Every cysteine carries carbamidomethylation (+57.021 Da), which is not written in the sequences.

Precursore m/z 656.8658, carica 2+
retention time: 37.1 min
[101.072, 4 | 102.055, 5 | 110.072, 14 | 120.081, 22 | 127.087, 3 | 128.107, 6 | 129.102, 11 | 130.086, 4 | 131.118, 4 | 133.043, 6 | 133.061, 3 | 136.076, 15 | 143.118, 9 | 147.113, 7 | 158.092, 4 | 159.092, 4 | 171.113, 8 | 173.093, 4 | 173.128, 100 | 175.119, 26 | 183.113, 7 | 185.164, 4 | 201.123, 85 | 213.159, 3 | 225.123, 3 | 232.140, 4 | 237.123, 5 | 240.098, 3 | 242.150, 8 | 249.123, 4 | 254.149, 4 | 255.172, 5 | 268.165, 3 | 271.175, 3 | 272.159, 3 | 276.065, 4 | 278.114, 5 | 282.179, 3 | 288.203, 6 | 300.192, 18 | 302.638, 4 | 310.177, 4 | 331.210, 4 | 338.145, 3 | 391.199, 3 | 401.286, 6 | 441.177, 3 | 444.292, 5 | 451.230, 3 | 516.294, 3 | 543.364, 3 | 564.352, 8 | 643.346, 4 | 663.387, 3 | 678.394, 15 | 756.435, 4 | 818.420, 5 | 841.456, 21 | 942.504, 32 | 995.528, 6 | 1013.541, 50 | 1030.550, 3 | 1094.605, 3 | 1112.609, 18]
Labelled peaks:
- 136.076: imm Y
- 143.118: int. VA-CO
- 158.092: y(1)-NH3
- 171.113: int. VA
- 173.093: int. AT
- 173.128: a(2)
- 175.119: y(1)
- 183.113: b(2)-H2O
- 185.164: int. LV-CO
- 201.123: b(2)
- 213.159: int. LV
- 254.149: int. VAT-H2O
- 271.175: y(2)-NH3
- 272.159: int. VAT
- 278.114: int. YN
- 282.179: b(3)-H2O
- 288.203: y(2)
- 300.192: b(3)
- 391.199: int. NYL
- 401.286: y(3)
- 441.177: int. YNY
- 564.352: y(4)
- 678.394: y(5)
- 841.456: y(6)
- 942.504: y(7)
- 995.528: y(8)-H2O
- 1013.541: y(8)
- 1094.605: y(9)-H2O
- 1112.609: y(9)
Rank 1: SLVATYNYLLR
Estimated confidence: near certain, 99%
Lower-ranked matches: none in contention
Chemical formula: C61H97N15O17; Monoisotopic mass: 1311.7187 Da; Precursor mass error: -1.2 ppm; Matched intensity: 72%; Bond coverage: 9 of 10; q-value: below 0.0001; Source protein: p30 dbc protein (A0A068Y9Q0); Residues: 796-806; Species: Echinococcus multilocularis; Neutral mass: 1311.717 Da

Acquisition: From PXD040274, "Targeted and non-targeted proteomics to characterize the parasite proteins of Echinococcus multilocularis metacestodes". In terms of species, the sample is from Echinococcus multilocularis. Sample details: material: metacestode vesicle tissue; method: nanoLC C18, Q Exactive, data-dependent label-free. Proteolytic enzyme: trypsin. MS/MS fragmentation: HCD.